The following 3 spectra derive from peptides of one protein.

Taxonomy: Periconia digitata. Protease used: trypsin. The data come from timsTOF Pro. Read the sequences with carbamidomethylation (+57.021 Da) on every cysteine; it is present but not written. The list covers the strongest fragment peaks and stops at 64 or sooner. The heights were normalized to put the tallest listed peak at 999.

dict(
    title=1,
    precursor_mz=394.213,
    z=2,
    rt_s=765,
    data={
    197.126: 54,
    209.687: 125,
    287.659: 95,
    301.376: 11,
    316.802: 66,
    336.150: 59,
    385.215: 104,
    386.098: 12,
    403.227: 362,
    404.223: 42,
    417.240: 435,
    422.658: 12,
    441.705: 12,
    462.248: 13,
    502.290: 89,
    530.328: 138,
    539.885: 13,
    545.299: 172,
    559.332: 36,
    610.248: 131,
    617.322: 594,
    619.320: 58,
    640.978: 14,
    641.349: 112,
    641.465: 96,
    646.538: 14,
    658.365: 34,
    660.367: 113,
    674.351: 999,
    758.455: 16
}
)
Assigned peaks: y3 (403.227); y4 (502.290); y5 (617.322); y6 (674.351); b4 (385.215)
Assignment: LGDVEVR, very likely, 95%

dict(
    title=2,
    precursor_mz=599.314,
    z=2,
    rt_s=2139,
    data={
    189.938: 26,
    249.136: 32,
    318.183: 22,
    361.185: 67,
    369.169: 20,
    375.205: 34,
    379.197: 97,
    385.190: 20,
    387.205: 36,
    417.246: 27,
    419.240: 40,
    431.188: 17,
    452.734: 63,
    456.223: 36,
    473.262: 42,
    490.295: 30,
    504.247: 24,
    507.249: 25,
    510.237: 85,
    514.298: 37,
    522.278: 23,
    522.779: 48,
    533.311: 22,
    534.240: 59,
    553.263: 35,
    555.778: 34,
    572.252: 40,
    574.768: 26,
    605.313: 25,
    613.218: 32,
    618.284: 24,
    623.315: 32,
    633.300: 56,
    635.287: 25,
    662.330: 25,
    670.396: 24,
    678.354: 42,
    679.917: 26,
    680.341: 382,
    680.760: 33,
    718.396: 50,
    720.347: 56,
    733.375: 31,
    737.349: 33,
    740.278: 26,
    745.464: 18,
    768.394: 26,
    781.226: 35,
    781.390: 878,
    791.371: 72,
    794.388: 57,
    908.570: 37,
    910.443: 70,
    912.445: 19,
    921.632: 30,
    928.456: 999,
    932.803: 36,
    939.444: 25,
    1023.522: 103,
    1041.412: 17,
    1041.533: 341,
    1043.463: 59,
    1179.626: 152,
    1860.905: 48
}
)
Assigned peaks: y3 (379.197); y4 (510.237); y5 (623.315); y6 (680.341); y7 (781.390); y8 (928.456); y9 (1041.533); b4 (417.246); y3-H2O (361.185); y5-H2O (605.313); y6-H2O (662.330); y8-H2O (910.443); y8-NH3^2+ (456.223); y9-H2O (1023.522)
Assignment: GVLFTGLMMTK, near certain, 99%

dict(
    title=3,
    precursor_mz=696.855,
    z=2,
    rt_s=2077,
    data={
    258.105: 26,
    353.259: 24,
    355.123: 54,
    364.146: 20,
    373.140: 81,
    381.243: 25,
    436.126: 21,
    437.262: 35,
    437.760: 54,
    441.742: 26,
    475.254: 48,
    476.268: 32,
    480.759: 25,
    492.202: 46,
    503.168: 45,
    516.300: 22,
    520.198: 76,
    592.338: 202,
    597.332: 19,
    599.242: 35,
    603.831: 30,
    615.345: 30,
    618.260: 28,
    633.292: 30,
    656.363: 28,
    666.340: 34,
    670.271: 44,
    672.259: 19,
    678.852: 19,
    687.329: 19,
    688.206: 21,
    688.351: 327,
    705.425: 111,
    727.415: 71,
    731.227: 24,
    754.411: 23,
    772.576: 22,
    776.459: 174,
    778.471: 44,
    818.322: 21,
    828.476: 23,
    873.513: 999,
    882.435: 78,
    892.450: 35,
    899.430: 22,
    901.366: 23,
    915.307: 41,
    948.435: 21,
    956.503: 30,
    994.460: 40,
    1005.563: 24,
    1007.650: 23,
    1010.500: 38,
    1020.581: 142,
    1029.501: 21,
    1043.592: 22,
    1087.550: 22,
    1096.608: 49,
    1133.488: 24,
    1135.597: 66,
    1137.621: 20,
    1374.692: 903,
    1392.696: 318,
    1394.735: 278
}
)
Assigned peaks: y5 (592.338); y6 (705.425); y7 (776.459); y8 (873.513); y8^2+ (437.262); y9 (1020.581); y10 (1135.597); b2 (258.105); b3 (373.140); b4 (520.198); b3-H2O (355.123); b4-NH3 (503.168); b5-H2O (599.242); b6-H2O (670.271); b8-H2O (882.435); b9-H2O (1010.500); a4 (492.202); p-NH3^2+ (688.351); p (1392.696)
Assignment: QEDFPALVQFAK, near certain, 99%

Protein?
phosphoribosylamine--glycine ligase (PDIGIT_LOCUS6912, A0A9W4XMF2).

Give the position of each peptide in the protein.
QEDFPALVQFAK (55-66), GVLFTGLMMTK (276-286), LGDVEVR (326-332).

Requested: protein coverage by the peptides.
30 of 447 residues; coverage 7%.